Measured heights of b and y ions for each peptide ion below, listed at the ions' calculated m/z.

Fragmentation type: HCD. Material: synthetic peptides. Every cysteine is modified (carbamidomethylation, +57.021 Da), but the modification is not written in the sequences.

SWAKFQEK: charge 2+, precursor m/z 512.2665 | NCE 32
147.1128|11.00 [y1] / 274.1186|49.00 [b2] / 340.1923|2.00 [y5++] /
345.1557|6.00 [b3] / 375.7109|8.00 [y6++] / 404.2140|7.00 [y3] /
468.7505|14.00 [y7++] / 473.2507|1.00 [b4] / 551.2824|33.01 [y4] /
620.3191|4.00 [b5] / 679.3774|27.00 [y5] / 748.3777|3.00 [b6] /
750.4145|100.00 [y6] / 877.4203|3.00 [b7] / 936.4938|2.00 [y7]

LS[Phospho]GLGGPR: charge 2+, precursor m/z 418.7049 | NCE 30
175.1190|9.00 [y1] / 250.1530|7.00 [y5++] / 272.1717|7.00 [y2] /
281.0897|7.00 [b2] / 329.1932|14.00 [y3] / 338.1112|2.00 [b3] /
386.2146|100.00 [y4] / 499.2987|18.99 [y5] / 556.3202|50.00 [y6] /
723.3185|17.00 [y7]

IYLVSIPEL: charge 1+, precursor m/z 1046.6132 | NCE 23
277.1547|7.28 [b2] / 358.1973|61.82 [y3] / 390.2387|21.81 [b3] /
471.2813|10.91 [y4] / 489.3072|25.46 [b4] / 576.3392|49.10 [b5] /
657.3818|3.64 [y6] / 689.4232|100.00 [b6] / 770.4658|1.82 [y7]

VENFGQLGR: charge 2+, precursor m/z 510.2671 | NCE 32
175.1190|10.00 [y1] / 229.1183|37.99 [b2] / 232.1404|13.00 [y2] /
339.1901|2.00 [y6++] / 343.1612|14.00 [b3] / 345.2245|13.00 [y3] /
473.2831|9.00 [y4] / 490.2296|2.00 [b4] / 530.3045|68.99 [y5] /
677.3729|39.99 [y6] / 791.4158|100.00 [y7] / 920.4584|28.00 [y8]

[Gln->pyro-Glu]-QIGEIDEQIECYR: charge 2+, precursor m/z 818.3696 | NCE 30
175.1190|21.00 [y1] / 225.1234|6.00 [b2] / 282.1448|7.00 [b3] /
338.1823|15.00 [y2] / 411.1874|68.99 [b4] / 498.2129|40.99 [y3] /
499.2240|5.00 [y7++] / 524.2715|22.00 [b5] / 613.2795|4.00 [y9++] /
627.2555|72.02 [y4] / 639.2985|11.00 [b6] / 740.3396|41.99 [y5] /
768.3410|7.00 [b7] / 868.3982|38.99 [y6] / 896.3996|3.00 [b8] /
997.4407|36.01 [y7] / 1112.4677|100.00 [y8] / 1225.5518|35.01 [y9]

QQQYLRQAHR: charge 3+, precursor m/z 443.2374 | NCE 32
175.1190|56.98 [y1] / 192.1111|1.00 [y3++] / 256.1404|1.00 [y4++] /
257.1244|6.00 [b2] / 312.1779|10.00 [y2] / 334.1910|31.01 [y5++] /
383.2150|12.00 [y3] / 390.7330|60.01 [y6++] / 472.2647|87.01 [y7++] /
511.2736|18.01 [y4] / 536.2939|100.00 [y8++] / 577.2967|4.00 [b9++] /
600.3232|23.00 [y9++]

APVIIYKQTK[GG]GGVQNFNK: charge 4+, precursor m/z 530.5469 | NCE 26
147.1128|13.00 [y1] / 169.0972|49.00 [b2] / 261.1557|21.00 [y2] /
268.1656|30.00 [b3] / 325.6665|15.00 [y5++] / 375.2007|6.00 [y6++] /
381.2496|21.00 [b4] / 408.2242|20.00 [y3] / 438.5907|5.00 [b11+++] /
490.6207|8.00 [b13+++] / 494.3337|11.00 [b5] / 522.2671|87.01 [y4] /
533.3069|4.00 [b14+++] / 542.6180|12.00 [y13+++] / 553.2911|15.00 [y9++] /
580.3127|36.01 [y14+++] / 603.8149|20.00 [y10++] / 618.0074|58.98 [y15+++] /
650.3256|72.02 [y5] / 651.0302|52.98 [y16+++] / 657.3970|5.00 [b6] /
667.8442|10.00 [y11++] / 683.3811|81.98 [y17+++] / 685.8932|5.00 [b12++] /
731.8917|22.00 [y12++] / 735.4274|5.00 [b13++] / 749.3940|5.00 [y6] /
799.4567|7.00 [b14++] / 806.4155|10.00 [y7] / 813.4233|83.98 [y13++] /
856.4781|4.00 [b15++] / 863.4370|31.01 [y8] / 869.9654|100.00 [y14++] /
926.5074|33.01 [y15++] / 1206.6226|4.00 [y10]

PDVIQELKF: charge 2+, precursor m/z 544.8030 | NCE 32
166.0863|28.00 [y1] / 213.0870|100.00 [b2] / 294.1812|48.00 [y2] /
312.1554|79.00 [b3] / 407.2653|18.99 [y3] / 425.2395|23.00 [b4] /
462.2635|3.00 [b8++] / 536.3079|16.00 [y4] / 553.2980|12.00 [b5] /
664.3665|29.00 [y5] / 682.3406|39.99 [b6] / 777.4505|28.00 [y6] /
795.4247|15.00 [b7] / 876.5189|24.00 [y7] / 923.5197|4.00 [b8] /
991.5459|38.99 [y8]

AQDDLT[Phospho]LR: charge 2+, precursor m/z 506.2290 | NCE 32
175.1190|39.99 [y1] / 200.1030|100.00 [b2] / 288.2030|58.98 [y2] /
315.1299|13.00 [b3] / 430.1569|6.00 [b4] / 469.2170|9.00 [y3] /
582.3011|10.00 [y4] / 697.3280|32.01 [y5] / 812.3550|96.00 [y6]

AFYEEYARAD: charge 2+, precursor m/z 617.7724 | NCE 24
134.0448|10.00 [y1] / 205.0819|16.00 [y2] / 219.1128|77.00 [b2] /
361.1830|25.00 [y3] / 382.1761|31.01 [b3] / 432.2201|37.01 [y4] /
508.7196|79.98 [y8++] / 511.2187|17.00 [b4] / 515.7350|18.01 [b8++] /
551.2536|5.00 [b9++] / 582.2538|12.00 [y9++] / 595.2834|64.99 [y5] /
640.2613|11.00 [b5] / 724.3260|87.01 [y6] / 803.3246|5.00 [b6] /
853.3687|91.99 [y7] / 1016.4319|100.00 [y8] / 1030.4629|9.00 [b8]

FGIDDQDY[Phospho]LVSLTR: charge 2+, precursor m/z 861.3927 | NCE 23
175.1190|10.00 [y1] / 276.1666|13.00 [y2] / 389.2507|18.99 [y3] /
433.2082|21.00 [b4] / 476.2827|100.00 [y4] / 548.2351|18.01 [b5] /
575.3511|15.00 [y5] / 688.4352|13.00 [y6] / 702.8058|15.00 [y11++] /
759.3478|21.00 [y12++] / 787.8585|18.99 [y13++] / 931.4648|18.99 [y7] /
1046.4918|68.99 [y8] / 1246.5028|64.01 [b10] / 1289.5773|45.00 [y10] /
1404.6042|66.02 [y11]